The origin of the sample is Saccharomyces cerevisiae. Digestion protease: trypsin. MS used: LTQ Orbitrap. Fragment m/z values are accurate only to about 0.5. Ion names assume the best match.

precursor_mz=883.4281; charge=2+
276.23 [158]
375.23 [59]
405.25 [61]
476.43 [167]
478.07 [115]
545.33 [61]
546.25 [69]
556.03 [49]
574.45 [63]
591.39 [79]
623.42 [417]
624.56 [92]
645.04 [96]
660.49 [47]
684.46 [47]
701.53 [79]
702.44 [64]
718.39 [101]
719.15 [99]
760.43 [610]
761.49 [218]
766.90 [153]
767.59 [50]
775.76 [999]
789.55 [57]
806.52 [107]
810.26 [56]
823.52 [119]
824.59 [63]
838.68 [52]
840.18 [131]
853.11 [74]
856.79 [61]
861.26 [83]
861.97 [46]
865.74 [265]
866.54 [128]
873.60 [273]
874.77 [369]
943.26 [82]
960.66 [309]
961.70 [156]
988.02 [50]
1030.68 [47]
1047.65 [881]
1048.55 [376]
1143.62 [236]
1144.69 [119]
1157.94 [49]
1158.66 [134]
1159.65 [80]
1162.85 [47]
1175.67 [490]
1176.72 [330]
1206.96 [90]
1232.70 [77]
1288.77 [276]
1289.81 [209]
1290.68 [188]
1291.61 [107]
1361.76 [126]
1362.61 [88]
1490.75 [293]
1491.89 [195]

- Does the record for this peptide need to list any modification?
  The answer is no.

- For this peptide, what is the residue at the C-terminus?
  Arginine, R.

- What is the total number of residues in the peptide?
  Residue count: 15.

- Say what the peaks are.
  276.23 (y2 +TR) | 405.25 (y3 +E) | 476.43 (y4 +A) | 623.42 (y5 +F) | 760.43 (y6 +H) | 873.60 (y7 +L) | 960.66 (y8 +S) | 1047.65 (y9 +S) | 1175.67 (y10 +Q) | 1288.77 (y11 +L) | 645.04 (y11 2+) | 718.39 (y12 2+ +F) | 775.76 (y13 2+ +N) | 591.39 (b5) | 806.52 (b7 +QS) | 1143.62 (b10 +SLH) | 1361.76 (b12 +FA) | 1490.75 (b13 +E) | 1030.68 (y9-NH3) | 1158.66 (y10-NH3) | 574.45 (b5-NH3) | 701.53 (b6-H2O) | 789.55 (b7-NH3) | 874.77 (parent-H2O 2+) | 624.56 (y5 13C) | 761.49 (y6 13C) | 961.70 (y8 13C) | 1048.55 (y9 13C) | 1144.69 (b10 13C) | 1159.65 (y10-NH3 13C) | 1176.72 (y10 13C) | 1289.81 (y11 13C) | 1362.61 (b12 13C) | 1491.89 (b13 13C)

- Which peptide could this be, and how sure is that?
  - TDNFLQSSLHFAETR [high]